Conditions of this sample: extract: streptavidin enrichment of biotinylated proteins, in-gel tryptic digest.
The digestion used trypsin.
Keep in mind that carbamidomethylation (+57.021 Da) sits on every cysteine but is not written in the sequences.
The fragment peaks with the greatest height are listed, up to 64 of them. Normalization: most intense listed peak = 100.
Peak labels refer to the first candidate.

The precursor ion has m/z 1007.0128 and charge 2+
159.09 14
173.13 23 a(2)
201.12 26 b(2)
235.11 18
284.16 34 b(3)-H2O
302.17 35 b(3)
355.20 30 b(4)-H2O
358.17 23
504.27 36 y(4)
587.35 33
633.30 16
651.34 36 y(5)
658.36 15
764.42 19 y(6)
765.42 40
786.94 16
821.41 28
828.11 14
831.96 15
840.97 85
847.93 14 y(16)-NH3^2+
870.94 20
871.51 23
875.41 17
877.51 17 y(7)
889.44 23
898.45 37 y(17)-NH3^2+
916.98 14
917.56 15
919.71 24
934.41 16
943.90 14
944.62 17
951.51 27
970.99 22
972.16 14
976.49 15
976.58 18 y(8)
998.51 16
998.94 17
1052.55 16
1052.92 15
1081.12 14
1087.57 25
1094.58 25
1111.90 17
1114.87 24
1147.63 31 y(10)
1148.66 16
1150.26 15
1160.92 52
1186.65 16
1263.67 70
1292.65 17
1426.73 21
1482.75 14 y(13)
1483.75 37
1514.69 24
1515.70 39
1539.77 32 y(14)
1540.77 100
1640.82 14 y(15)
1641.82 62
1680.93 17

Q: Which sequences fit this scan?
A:
1) TVTATGGYDGNVILFDLEK, 99%
Probable co-eluting peptide: YAVPGGLIGVGTNIDPTLTR/2 at m/z 1007.55, with b(2) 235.11, y(5) 587.35, b(7) 658.36, y(10) 1087.57, y(11) 1186.65, y(17) 1680.93